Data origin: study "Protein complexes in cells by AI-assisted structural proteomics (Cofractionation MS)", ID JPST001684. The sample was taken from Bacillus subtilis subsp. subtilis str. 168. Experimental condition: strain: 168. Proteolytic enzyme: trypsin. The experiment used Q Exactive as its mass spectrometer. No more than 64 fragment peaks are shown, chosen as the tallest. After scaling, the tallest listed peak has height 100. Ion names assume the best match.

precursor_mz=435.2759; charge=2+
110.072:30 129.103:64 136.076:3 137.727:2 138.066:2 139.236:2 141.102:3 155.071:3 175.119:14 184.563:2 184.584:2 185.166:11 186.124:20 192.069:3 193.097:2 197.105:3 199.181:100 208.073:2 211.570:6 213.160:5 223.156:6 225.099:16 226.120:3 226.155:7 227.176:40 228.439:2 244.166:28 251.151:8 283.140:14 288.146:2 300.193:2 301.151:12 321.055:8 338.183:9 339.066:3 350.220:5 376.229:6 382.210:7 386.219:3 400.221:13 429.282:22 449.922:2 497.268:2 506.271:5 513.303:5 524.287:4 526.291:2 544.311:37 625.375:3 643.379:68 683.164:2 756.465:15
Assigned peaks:
129.103 y_1-H2O
185.166 LV-CO internal
186.124 GK internal
199.181 a_2
213.160 LV internal
226.155 y_2-H2O
227.176 b_2
244.166 y_2
301.151 N[+0.9840]GK internal
400.221 VN[+0.9840]GK internal
429.282 y_4
544.311 y_5
643.379 y_6
756.465 y_7
Proposed peptides: {"ILVN[+0.9840]GKPK": "99%"}
Formula: C40H72N10O11; Matched intensity: 69%; Backbone bonds with an ion: 5 of 7; Source protein: Large ribosomal subunit protein bL28 (rpmB, P37807); Residues: 38-45; Species: Bacillus subtilis; Neutral mass: 868.537 Da; Order taken from the database: G5-K6, P7-K8